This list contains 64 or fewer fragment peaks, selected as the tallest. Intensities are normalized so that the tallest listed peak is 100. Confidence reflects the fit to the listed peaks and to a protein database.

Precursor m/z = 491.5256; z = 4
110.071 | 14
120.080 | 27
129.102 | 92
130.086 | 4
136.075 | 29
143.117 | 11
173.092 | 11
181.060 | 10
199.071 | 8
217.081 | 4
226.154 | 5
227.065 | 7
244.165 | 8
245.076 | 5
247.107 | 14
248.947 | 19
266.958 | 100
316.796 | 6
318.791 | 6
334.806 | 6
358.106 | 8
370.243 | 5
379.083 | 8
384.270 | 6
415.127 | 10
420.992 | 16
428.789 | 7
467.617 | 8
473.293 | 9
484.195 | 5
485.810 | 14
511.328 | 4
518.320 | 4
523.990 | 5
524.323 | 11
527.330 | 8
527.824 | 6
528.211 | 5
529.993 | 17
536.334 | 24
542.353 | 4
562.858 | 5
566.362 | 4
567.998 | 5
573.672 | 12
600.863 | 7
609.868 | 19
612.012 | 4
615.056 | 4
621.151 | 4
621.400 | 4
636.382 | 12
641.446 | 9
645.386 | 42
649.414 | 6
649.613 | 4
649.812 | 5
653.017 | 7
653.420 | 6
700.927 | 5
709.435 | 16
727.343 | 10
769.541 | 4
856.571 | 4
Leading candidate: EDMGLKAFTNSKIRKPK
Posterior probability: 99%
Precursor error: +0.6 ppm | Explained intensity: 54% | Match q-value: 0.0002 | From protein: Alpha-2-macroglobulin (A2M, P01023) | Organism: Homo sapiens | Precursor neutral mass: 1962.073 Da | Order not fixed by the main ion series: G4-L5, I13-K15, P16-K17
Peak assignments: 120.080 [imm. F] | 129.102 [y(1)-H2O] | 130.086 [y(1)-NH3] | 217.081 [a(2)] | 226.154 [y(2)-H2O] | 227.065 [b(2)-H2O] | 244.165 [y(2)] | 245.076 [b(2)] | 358.106 [b(3)-H2O] | 370.243 [internal GLKA] | 415.127 [b(4)-H2O] | 428.789 [y(7)++] | 473.293 [y(12)+++] | 485.810 [y(8)++] | 511.328 [y(4)-NH3] | 527.330 [y(9)-H2O++] | 527.824 [y(9)-NH3++] | 528.211 [b(5)-H2O] | 529.993 [y(14)+++] | 536.334 [y(9)++] | 573.672 [y(15)+++] | 600.863 [y(10)-H2O++] | 609.868 [y(10)++] | 612.012 [y(16)+++] | 636.382 [y(11)-H2O++] | 641.446 [y(5)] | 645.386 [y(11)++] | 700.927 [y(12)-NH3++] | 709.435 [y(12)++] | 727.343 [b(7)-H2O] | 769.541 [y(6)] | 856.571 [y(7)]

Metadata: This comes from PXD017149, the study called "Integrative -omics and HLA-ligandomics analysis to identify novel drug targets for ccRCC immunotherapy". This sample is of Homo sapiens origin. Sample details: material: tumor tissue; clinical group: clear cell renal cell carcinoma; extract: HLA class II peptides (Tü39 and L243 immunoprecipitation). The peptides were measured without protease digestion. Mass spectrometer LTQ Orbitrap, fragmentation HCD.